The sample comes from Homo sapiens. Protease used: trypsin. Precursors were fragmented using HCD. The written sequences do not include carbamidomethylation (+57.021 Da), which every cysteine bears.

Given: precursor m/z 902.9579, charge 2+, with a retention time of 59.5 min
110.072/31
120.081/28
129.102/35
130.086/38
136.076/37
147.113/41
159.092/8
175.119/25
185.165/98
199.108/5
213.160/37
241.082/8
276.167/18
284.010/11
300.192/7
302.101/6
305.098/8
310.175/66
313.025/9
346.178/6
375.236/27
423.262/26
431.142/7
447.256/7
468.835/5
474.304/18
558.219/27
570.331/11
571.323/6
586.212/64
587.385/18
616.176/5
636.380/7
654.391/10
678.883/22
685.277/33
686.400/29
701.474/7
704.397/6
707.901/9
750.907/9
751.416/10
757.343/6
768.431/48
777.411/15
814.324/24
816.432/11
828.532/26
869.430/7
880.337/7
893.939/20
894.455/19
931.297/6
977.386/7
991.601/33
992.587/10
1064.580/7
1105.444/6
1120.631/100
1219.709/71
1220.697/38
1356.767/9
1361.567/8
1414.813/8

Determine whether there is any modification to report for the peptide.
Yes, it is modified: acetylation on the N-terminus.

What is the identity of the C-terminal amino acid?
Arginine, symbol R.

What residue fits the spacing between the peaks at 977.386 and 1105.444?
With a residue mass of 128.059, glutamine (Q) matches the gap of 128.058.

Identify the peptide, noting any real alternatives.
{"(ac)-MMSGHVEYQILVVTR": "99%"}

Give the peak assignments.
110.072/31 [Imm-H]
120.081/28 [none]
129.102/35 [none]
130.086/38 [none]
136.076/37 [Imm-Y]
147.113/41 [none]
159.092/8 [none]
175.119/25 [y1]
185.165/98 [internal LV-CO]
199.108/5 [none]
213.160/37 [internal LV]
241.082/8 [none]
276.167/18 [y2]
284.010/11 [none]
300.192/7 [internal VVT]
302.101/6 [none]
305.098/8 [b2]
310.175/66 [none]
313.025/9 [none]
346.178/6 [none]
375.236/27 [y3]
423.262/26 [none]
431.142/7 [b4-H2O]
447.256/7 [none]
468.835/5 [none]
474.304/18 [y4]
558.219/27 [a5]
570.331/11 [none]
571.323/6 [none]
586.212/64 [b5]
587.385/18 [y5]
616.176/5 [none]
636.380/7 [none]
654.391/10 [none]
678.883/22 [y11 2+]
685.277/33 [b6]
686.400/29 [none]
701.474/7 [none]
704.397/6 [none]
707.901/9 [none]
750.907/9 [y13 2+]
751.416/10 [none]
757.343/6 [none]
768.431/48 [none]
777.411/15 [none]
814.324/24 [b7]
816.432/11 [y14 2+]
828.532/26 [y7]
869.430/7 [none]
880.337/7 [none]
893.939/20 [none]
894.455/19 [precursor-NH3 2+]
931.297/6 [none]
977.386/7 [b8]
991.601/33 [y8]
992.587/10 [none]
1064.580/7 [none]
1105.444/6 [b9]
1120.631/100 [y9]
1219.709/71 [y10]
1220.697/38 [none]
1356.767/9 [y11]
1361.567/8 [none]
1414.813/8 [none]